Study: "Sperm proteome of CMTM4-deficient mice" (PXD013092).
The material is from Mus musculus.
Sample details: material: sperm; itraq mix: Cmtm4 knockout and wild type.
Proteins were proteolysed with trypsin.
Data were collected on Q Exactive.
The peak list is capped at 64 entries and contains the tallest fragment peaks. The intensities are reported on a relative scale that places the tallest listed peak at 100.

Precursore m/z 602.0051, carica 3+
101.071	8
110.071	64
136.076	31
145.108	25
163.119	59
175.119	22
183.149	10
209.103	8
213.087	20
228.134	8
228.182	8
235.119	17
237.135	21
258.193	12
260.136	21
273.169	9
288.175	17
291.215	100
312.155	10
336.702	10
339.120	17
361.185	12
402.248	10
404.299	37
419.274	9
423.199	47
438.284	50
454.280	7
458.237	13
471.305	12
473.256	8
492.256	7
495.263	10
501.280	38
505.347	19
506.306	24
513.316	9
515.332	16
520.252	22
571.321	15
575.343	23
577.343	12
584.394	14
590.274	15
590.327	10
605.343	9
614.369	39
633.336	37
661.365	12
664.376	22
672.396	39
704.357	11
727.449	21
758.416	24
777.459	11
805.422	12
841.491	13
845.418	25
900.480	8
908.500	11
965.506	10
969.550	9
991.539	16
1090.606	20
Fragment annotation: 291.215 y1, 438.284 y2, 575.343 y3, 288.175 y3^2+, 672.396 y4, 336.702 y4^2+, 273.169 b1, 501.280 b3, 614.369 b4, 727.449 b5, 841.491 b6, 969.550 b7, 101.071 imm. Q, 110.071 imm. H, 136.076 imm. Y, 145.108 whole tag
Call: [iTRAQ4plex]-QVEILNQYPHFK[iTRAQ4plex] 0.99
Modifications: an iTRAQ 4-plex tag on the N-terminus and an iTRAQ 4-plex tag on K12
Molecular formula: C79[13C]6H130N20[15N]2O21
Monoisotopic mass: 1802.9923 Da
Error: +0.7 ppm
Share of listed intensity explained: 39%
Bonds covered: 10 of 11
Source protein: Epoxide hydrolase 1 (Ephx1, Q9D379)
Protein positions: 106-117
Neutral mass: 1802.993 Da